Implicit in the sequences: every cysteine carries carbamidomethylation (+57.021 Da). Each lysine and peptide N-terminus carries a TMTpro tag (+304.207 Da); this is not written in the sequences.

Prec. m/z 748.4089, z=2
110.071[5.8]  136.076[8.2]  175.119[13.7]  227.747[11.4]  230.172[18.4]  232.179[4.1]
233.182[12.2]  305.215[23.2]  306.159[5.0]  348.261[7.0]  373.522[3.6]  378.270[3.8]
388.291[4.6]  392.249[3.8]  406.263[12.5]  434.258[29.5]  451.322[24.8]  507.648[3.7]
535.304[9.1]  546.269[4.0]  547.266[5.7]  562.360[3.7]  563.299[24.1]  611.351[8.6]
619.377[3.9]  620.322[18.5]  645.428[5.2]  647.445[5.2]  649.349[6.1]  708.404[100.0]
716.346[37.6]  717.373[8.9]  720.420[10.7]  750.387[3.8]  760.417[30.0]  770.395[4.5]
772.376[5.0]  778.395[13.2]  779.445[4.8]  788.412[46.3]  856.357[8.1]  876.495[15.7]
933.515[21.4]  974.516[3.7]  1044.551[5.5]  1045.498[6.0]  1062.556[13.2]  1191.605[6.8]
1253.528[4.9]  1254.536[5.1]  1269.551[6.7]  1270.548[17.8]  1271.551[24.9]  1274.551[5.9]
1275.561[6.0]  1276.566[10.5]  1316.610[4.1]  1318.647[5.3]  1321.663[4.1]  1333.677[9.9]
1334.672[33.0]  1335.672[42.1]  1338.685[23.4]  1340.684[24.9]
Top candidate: EEGPAPCK
Probability: 99%
Also possible: none found
Error: +2.3 ppm; Matched intensity: 47%; Bonds covered: 7 of 7; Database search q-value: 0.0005; Protein: Ribosomal oxygenase 2 (RIOX2, Q8IUF8); Taxon: Homo sapiens; Precursor neutral mass: 1494.803 Da
Fragment annotation: cleaved tag 305.215, a1 406.263, b1 434.258, y1 451.322, a2 535.304, b2 563.299, y2 611.351, b3 620.322, y3 708.404, b4 717.373, a5 760.417, b5-H2O 770.395, y4 779.445, b5 788.412, y5 876.495, y6 933.515, y7-H2O 1044.551, b7 1045.498, y7 1062.556

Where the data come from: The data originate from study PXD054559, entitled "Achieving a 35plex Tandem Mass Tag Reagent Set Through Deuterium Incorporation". Species sampled: Homo sapiens. Sample conditions: material: cells. Proteins were digested with trypsin. The fragments were produced by HCD.